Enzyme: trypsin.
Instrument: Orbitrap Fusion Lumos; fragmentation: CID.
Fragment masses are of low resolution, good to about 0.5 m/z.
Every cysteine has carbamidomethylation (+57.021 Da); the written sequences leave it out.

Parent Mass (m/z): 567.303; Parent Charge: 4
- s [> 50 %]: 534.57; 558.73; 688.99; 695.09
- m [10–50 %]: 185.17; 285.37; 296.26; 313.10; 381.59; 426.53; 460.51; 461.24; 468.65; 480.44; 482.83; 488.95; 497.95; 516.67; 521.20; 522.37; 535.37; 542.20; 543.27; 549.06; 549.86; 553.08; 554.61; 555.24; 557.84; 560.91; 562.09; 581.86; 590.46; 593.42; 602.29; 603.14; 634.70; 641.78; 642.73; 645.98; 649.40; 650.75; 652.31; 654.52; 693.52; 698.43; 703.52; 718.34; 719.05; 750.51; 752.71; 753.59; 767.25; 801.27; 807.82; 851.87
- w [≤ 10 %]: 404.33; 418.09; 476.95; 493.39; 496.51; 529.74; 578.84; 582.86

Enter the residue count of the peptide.
The peptide is 23 residues long.

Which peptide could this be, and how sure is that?
LAQGGHGIEIQVVSDKGSSQGAK
Posterior probability: 99%
Other contenders: -

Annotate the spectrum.
185.17 b2+ | 313.10 b3+ | 488.95 b10++ | 553.08 b11++ | 581.86 y12++ | 602.29 b12++ | 645.98 y13++ | 652.31 b13++ or y20+++ | 695.09 y21+++ or b14++ | 752.71 b15++ | 767.25 y15++ | 851.87 y17++

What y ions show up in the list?
y12, y13, y15 and y17.